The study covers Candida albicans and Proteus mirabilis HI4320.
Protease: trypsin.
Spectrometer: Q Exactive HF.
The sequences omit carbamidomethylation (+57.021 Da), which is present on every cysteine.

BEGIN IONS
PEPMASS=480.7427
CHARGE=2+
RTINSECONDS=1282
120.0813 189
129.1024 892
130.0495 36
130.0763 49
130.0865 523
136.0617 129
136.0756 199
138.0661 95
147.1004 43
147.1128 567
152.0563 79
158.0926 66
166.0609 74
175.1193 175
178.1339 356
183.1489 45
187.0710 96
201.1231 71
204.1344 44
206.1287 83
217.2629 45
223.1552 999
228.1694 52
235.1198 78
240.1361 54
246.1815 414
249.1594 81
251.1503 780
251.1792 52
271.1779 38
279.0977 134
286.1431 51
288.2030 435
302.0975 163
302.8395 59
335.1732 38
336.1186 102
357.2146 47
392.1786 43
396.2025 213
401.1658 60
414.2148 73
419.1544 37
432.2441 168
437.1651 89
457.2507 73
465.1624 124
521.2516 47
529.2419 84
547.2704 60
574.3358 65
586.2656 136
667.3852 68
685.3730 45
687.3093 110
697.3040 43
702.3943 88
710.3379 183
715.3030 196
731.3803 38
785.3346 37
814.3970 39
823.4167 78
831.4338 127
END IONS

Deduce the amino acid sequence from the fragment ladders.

Charge 2+ and m/z 480.7427 put the neutral mass of the precursor at 959.471 Da.

The y ladder begins at 19.018 (water plus a proton) and is read from the C-terminus:
y1 147.1128: +128.0950 = K
y2 246.1815: +99.0687 = V
y ion 432.2441: +186.0626 = perhaps W, or A + D, or E + G (order unknown)
y ion 547.2704: +115.0263 = D
y ion 710.3379: +163.0675 = Y
y ion 823.4167: +113.0788 = L/I
Spacing between the final y ion and MH+: 137.06 = H

Stepping through the b ions from the N-terminus, beginning from a proton (1.007):
b2 251.1503: +250.1430 = perhaps H + L/I (order unknown)
b3 414.2148: +163.0645 = Y
b4 529.2419: +115.0271 = D
b5 586.2656: +57.0237 = G
b6 715.3030: +129.0374 = E
From the end of the b ladder to the whole peptide (MH+, less water): 227.16 = perhaps K + V (order unknown)

This spectrum was matched to HLYDGEVK, which has a computed mass of 959.471 Da. Note that the steps do not separate L from I.

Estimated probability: 0.99
Explained peaks: a2 223.16, y1-H2O 129.10, b2 251.15, y1 147.11, y1-NH3 130.09, y2 246.18, b3-H2O 396.20, imm(Y) 136.08, b6 715.30, y6 710.34, y4 432.24, int DGE 302.10, b5 586.27, int YD 279.10, int YDGE 465.16, a6 687.31, int YDG 336.12, int GE 187.07, b4 529.24, y7 823.42, b3 414.21, int DGEV 401.17, y5 547.27, y2-H2O 228.17, y3-H2O 357.21, b6-H2O 697.30, int LYD 392.18